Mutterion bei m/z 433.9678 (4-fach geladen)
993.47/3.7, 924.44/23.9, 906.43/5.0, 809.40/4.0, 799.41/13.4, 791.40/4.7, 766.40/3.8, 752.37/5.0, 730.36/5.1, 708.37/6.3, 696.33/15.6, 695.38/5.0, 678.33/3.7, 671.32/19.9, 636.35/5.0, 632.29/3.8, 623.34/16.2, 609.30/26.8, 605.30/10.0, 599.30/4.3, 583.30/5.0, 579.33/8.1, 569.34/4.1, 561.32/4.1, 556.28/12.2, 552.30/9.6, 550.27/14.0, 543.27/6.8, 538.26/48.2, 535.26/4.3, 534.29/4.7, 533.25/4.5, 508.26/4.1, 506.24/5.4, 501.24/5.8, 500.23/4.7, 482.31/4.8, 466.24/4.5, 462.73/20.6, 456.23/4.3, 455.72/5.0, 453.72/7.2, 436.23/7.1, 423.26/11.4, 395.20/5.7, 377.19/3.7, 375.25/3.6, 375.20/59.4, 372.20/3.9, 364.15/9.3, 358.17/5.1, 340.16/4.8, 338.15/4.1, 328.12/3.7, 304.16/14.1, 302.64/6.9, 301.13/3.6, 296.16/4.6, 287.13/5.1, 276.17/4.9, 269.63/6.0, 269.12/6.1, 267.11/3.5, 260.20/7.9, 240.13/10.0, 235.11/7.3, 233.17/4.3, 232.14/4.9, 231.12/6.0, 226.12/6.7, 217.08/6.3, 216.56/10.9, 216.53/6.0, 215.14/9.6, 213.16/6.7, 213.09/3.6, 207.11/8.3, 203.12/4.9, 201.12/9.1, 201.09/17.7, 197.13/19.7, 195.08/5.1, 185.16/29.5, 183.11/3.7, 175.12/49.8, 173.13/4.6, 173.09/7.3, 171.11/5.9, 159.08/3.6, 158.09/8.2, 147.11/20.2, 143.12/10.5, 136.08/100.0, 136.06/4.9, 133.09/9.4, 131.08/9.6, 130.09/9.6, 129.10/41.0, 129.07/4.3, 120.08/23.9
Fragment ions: 136.08 is Y immonium, 375.20 is y3, 175.12 is y1, 538.26 is y4, 609.30 is y5, 924.44 is b8, 462.73 is b8++, 671.32 is b12-NH3++, 201.09 is int EA, 696.33 is y6, 304.16 is y2, 131.08 is int SA-CO, 364.15 is int YAE, 201.12 is int IS, 207.11 is int AY-CO, 158.09 is y1-NH3, 579.33 is b5, 173.09 is int EA-CO, 235.11 is int AY, 453.72 is b8-H2O++, 708.37 is b6, 217.08 is int TD, 269.63 is y4++, 395.20 is b3, 287.13 is y2-NH3, 358.17 is y3-NH3, 906.43 is b8-H2O, 340.16 is y6-NH3++, 791.40 is b7-H2O, 173.13 is int IS-CO, 466.24 is b4, 338.15 is int HEA, 561.32 is b5-H2O, 809.40 is b7, 183.11 is int IS-H2O, 678.33 is y6-H2O, 377.19 is b3-H2O, 159.08 is int SA, 267.11 is int HE
Proposed peptides:
1. KHEAIETDISAYAER (prob. 99%)
PTMs: none; Explained intensity: 53%; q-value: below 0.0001; Protein match: Spectrin beta chain (EmuJ_000849000, A0A068YF82); Species: Echinococcus multilocularis; Measured neutral mass: 1731.842 Da
Apparently also in the isolation window: HAAGYVMSPPLR (3+), giving 482.31 is y4, 500.23 is b5, 569.34 is y5, 599.30 is b6

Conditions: Sample source (organism): Echinococcus multilocularis. Conditions of this sample: material: metacestode vesicle tissue; method: nanoLC C18, Q Exactive, data-dependent label-free. The enzyme used for digestion was trypsin. The technique used to fragment the peptides was HCD.